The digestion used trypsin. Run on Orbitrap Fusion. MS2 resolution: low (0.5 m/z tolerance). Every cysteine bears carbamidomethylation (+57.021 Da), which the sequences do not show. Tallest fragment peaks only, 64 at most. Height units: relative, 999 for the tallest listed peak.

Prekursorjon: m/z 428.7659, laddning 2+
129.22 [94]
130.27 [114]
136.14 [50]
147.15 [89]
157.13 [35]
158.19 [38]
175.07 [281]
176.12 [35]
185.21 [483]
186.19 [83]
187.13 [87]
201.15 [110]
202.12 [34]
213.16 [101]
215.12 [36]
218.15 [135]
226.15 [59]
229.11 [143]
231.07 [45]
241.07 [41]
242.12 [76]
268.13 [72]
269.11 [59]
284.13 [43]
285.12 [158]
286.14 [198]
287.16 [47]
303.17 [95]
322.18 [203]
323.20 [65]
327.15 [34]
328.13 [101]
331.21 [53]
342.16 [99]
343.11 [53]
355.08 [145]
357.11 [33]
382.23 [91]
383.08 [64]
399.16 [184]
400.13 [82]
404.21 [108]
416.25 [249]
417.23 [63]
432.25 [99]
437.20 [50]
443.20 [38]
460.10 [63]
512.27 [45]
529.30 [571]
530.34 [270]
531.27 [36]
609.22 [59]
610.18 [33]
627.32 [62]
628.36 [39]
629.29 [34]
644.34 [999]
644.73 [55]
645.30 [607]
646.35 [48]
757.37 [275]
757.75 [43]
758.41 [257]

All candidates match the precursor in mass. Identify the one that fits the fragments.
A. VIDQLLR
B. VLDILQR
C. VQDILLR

B (VLDILQR).

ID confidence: very strong
Assignments: 157.13 is y1-H2O, 175.07 is y1, 185.21 is a2, 213.16 is b2, 285.12 is y2-H2O, 286.14 is y2-NH3, 303.17 is y2, 328.13 is b3, 399.16 is y3-NH3, 416.25 is y3, 417.23 is y3+i, 512.27 is y4-NH3, 529.30 is y4, 530.34 is y4+i, 627.32 is y5-NH3, 644.34 is y5, 757.37 is y6